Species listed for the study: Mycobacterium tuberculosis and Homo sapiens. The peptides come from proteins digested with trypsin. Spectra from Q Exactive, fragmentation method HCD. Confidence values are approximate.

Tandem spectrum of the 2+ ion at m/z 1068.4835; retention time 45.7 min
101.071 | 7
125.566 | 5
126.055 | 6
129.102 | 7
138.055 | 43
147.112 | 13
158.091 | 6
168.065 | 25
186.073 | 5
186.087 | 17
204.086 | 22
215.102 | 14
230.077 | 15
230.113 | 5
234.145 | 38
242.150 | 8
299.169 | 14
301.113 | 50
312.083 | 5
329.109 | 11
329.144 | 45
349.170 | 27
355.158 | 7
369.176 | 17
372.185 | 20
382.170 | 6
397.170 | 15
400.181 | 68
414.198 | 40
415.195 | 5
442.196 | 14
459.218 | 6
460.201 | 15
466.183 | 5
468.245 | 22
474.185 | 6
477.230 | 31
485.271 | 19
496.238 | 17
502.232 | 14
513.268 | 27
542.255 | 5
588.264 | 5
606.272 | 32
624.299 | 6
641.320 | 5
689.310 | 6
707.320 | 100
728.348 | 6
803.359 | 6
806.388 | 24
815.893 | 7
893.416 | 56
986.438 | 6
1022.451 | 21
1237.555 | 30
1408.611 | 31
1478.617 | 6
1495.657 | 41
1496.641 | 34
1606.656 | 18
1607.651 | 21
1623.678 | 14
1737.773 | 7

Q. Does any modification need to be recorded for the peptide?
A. No, nothing to report.

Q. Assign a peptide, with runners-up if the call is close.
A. VDNALQSGNSQESVTEQDSK
Conf.: almost certain

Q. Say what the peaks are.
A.
147.112 → y1
234.145 → y2
349.170 → y3
477.230 → y4
606.272 → y5
707.320 → y6
806.388 → y7
893.416 → y8
1022.451 → y9
1237.555 → y11
1408.611 → y13
1495.657 → y14
1623.678 → y15
215.102 → b2
329.144 → b3
400.181 → b4
513.268 → b5
641.320 → b6
728.348 → b7
986.438 → b10
129.102 → y1-H2O
459.218 → y4-H2O
460.201 → y4-NH3
588.264 → y5-H2O
689.310 → y6-H2O
1478.617 → y14-NH3
1606.656 → y15-NH3
803.359 → y15-H2O++
382.170 → b4-H2O
496.238 → b5-NH3
624.299 → b6-NH3
372.185 → a4
485.271 → a5
158.091 → int NA-CO
186.087 → int NA
230.077 → int DN
242.150 → int LQ
299.169 → int NAL
301.113 → int DNA
414.198 → int DNAL
101.071 → imm Q
1607.651 → y15-NH3 isotope

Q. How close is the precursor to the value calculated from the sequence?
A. Compared with the calculated m/z (1068.4880), the error amounts to -4.2 ppm.

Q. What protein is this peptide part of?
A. Immunoglobulin kappa constant (IGKC, P01834, Homo sapiens), residues 43 to 62 (shared; other genes: 1).

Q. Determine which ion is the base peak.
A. mz=707.320; ion=y6; description=the last 6 residues (TEQDSK), charge 1+

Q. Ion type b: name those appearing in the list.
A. b2, b3, b4, b5, b6, b7 and b10.